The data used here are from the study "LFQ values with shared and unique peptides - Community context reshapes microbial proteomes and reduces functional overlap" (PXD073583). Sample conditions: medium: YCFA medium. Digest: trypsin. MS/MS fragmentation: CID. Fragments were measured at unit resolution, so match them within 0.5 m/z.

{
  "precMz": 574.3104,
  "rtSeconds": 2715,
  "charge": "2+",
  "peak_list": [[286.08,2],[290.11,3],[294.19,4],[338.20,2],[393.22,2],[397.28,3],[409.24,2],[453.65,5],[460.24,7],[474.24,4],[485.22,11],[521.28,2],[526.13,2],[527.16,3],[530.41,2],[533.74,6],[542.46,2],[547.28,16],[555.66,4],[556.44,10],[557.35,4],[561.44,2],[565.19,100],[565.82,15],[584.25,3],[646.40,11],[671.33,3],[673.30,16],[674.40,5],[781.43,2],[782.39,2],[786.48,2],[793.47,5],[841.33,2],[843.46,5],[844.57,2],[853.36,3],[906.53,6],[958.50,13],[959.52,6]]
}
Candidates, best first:
1) QLLM[Oxidation]VSGIDR (0.99)
Modifications: oxidation on M4
Theoretical neutral mass: 1146.6067 Da
Error: -0.4 ppm
Bond coverage: 6 of 9
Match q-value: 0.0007
From protein: Aspartate--tRNA ligase (aspS, A0A1M6BWM7)
Residues: 202-211
Taxon: Butyrivibrio fibrisolvens
Neutral mass: 1146.606 Da
Residues whose order the peaks leave open: Q1-L2, G7-I8, D9-R10
Fragment ions: y2 (290.11) | y4 (460.24) | y5 (547.28) | y6 (646.40) | y7 (793.47) | y7 2+ (397.28) | y8 (906.53) | b3-NH3 (338.20) | b4-NH3 (485.22) | b5-NH3 (584.25) | b6-NH3 (671.33) | a4 (474.24) | precursor-H2O 2+ (565.19)